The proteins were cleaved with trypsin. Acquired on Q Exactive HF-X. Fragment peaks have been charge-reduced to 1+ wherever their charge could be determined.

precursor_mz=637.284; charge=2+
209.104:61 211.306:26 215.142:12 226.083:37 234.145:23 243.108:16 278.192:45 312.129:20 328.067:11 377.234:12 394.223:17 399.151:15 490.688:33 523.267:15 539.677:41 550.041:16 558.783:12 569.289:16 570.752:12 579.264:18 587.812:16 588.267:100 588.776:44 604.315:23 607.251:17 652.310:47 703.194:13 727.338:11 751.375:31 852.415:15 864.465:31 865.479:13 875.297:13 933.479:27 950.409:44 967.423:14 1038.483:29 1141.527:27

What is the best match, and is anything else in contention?
NQS[Phospho]LVEENEK[Label:2H(4)] (0.99)

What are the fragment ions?
226.08 is b2-NH3, 243.11 is b2, 312.13 is b3-H3PO4, 394.22 is y3, 523.27 is y4, 652.31 is y5, 751.38 is y6, 864.47 is y7, 933.48 is y8-H3PO4

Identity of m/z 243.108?
You are looking at b2 at m/z 243.108, which corresponds to the first 2 residues (NQ), charge 1+.

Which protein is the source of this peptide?
Chromosome-associated kinesin KIF4A (KIF4A, O95239), residues 392 to 401; number of other genes with the same peptide: 1.

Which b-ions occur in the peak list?
b2.